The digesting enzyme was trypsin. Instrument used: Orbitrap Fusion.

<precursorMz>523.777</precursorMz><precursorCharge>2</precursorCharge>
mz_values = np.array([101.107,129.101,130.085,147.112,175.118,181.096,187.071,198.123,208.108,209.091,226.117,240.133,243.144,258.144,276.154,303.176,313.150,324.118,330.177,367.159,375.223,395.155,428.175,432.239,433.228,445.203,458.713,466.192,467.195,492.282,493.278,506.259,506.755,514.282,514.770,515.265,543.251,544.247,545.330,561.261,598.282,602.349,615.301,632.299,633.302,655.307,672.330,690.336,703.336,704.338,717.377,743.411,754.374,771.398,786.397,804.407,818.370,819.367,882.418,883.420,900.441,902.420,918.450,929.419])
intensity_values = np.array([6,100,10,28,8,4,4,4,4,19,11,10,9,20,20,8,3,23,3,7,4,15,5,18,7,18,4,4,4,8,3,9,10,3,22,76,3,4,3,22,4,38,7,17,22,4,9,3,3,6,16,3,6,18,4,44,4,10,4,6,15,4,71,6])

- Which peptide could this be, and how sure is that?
  KNSN[Deamidated]GIGVEK
Confidence: 99%
Alternative assignments: none in contention

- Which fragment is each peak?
  147.112 y1 +K; 276.154 y2 +E; 375.223 y3 +V; 545.330 y5 +IG; 602.349 y6 +G; 717.377 y7 +N[Deamidated]; 804.407 y8 +S; 918.450 y9 +N; 243.144 b2 +KN; 330.177 b3 +S; 445.203 b4 +N[Deamidated]; 672.330 b7 +GIG; 771.398 b8 +V; 900.441 b9 +E; 129.101 y1-H2O; 130.085 y1-NH3; 258.144 y2-H2O; 786.397 y8-H2O; 226.117 b2-NH3; 313.150 b3-NH3; 428.175 b4-NH3; 598.282 b6-NH3; 655.307 b7-NH3; 754.374 b8-NH3; 883.420 b9-NH3; 101.107 a1; 514.770 p-H2O++; 515.265 p-NH3++

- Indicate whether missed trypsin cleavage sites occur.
  Yes; the enzyme missed 1, after K1.

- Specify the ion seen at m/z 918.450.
  The ion y9 gives the peak at m/z 918.450; it corresponds to the last 9 residues (NSNGIGVEK), charge 1+.